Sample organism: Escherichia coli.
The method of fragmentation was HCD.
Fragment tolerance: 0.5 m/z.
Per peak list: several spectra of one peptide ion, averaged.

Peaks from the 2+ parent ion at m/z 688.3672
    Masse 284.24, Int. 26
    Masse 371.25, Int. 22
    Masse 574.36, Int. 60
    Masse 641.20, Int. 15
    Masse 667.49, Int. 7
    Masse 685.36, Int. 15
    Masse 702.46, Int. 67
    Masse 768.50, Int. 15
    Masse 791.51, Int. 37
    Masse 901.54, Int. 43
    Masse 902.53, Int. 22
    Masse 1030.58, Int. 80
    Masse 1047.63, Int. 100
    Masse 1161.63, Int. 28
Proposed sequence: TNLQEAQPL(+6)GNGK
Chance of being right: 0.60
Other contenders: another sequence or form (0.40)
Fragment ions: 574.36 y6-17 | 702.46 y7-17 | 768.50 b7-17 | 1030.58 y10-17 or a10 | 1047.63 y10